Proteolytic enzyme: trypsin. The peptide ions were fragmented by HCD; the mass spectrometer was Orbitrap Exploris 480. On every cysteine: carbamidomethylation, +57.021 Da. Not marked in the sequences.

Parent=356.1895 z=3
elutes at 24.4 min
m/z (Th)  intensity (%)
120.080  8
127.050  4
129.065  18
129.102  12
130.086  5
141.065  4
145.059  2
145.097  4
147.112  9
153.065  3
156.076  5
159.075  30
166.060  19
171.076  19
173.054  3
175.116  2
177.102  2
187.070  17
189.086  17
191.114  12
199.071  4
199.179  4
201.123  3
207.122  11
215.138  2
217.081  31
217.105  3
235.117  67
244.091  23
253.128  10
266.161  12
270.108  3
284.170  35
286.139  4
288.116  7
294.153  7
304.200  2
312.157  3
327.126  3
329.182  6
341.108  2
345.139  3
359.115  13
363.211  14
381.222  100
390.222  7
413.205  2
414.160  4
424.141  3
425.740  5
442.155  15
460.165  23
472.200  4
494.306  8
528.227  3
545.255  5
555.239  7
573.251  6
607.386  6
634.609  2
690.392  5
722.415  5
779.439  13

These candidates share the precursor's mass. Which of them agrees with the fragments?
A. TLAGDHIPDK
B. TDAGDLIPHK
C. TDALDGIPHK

B, namely TDAGDLIPHK.

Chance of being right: 0.99
Ions assigned: 129.065 int. AG, 129.102 y1-H2O, 130.086 y1-NH3, 145.059 int. GD-CO, 147.112 y1, 159.075 int. DA-CO, 173.054 int. GD, 187.070 int. DA, 189.086 a2, 191.114 y3++, 199.071 b2-H2O, 207.122 int. PH-CO, 217.081 b2, 235.117 int. PH, 244.091 int. DAG, 266.161 y2-H2O, 270.108 b3-H2O, 284.170 y2, 286.139 int. GDL, 288.116 b3, 304.200 y5++, 327.126 b4-H2O, 345.139 b4, 359.115 int. DAGD, 363.211 y3-H2O, 381.222 y3, 390.222 y7++, 425.740 y8++, 442.155 b5-H2O, 460.165 b5, 494.306 y4, 545.255 a6, 555.239 b6-H2O, 573.251 b6, 607.386 y5, 722.415 y6, 779.439 y7